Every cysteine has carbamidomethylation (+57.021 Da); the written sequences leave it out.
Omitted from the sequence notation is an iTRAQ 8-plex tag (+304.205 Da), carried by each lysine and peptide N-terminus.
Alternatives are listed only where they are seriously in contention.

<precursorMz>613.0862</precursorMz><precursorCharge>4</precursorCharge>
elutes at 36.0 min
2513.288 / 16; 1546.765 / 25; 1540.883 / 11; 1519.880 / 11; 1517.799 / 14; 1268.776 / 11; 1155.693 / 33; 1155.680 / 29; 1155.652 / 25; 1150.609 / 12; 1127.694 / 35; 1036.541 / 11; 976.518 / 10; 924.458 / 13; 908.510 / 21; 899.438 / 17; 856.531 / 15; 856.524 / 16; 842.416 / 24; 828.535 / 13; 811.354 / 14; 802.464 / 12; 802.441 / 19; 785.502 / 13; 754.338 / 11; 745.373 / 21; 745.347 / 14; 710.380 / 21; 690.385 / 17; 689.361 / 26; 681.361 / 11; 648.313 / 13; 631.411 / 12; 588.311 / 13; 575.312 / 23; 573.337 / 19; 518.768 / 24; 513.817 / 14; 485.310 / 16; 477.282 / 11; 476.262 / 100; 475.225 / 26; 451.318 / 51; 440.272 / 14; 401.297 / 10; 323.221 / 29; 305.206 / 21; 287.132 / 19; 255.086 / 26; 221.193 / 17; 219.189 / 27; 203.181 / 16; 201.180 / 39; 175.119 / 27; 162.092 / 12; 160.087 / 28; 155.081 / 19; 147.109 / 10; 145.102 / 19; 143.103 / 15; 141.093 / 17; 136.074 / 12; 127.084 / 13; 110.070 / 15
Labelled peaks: 175.119 [y1] | 476.262 [y4] | 648.313 [y6] | 745.373 [y7] | 842.416 [y8] | 899.438 [y9] | 631.411 [b3] | 785.502 [b5] | 856.531 [b6] | 485.310 [b7²⁺] | 513.817 [b8²⁺] | 1155.680 [b9] | 1268.776 [b10] | 828.535 [a6]
Match: RGLPGALGEIGPQGPPGDPGFR - confident, 99%
PTMs: only the fixed ones
Formula: C102[13C]7H173N32[15N]O31
Theoretical neutral mass: 2448.3180 Da
Precursor error: -1.0 ppm
Bond coverage: 13 of 21
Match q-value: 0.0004
From protein: Collagen alpha-2(IV) chain (Col4a2, P08122)
Position in protein: 1405-1426
Taxon: Mus musculus
Measured neutral mass: 2448.316 Da
Stretches of unproven order: R1-L3, P4-G5, G11-Q13, G17-D18, P19-F21

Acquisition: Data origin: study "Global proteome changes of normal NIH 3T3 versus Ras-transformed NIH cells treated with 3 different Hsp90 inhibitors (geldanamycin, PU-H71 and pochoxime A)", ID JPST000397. Source organism: Mus musculus. The proteins were cleaved with trypsin. Instrument of acquisition: TripleTOF 5600.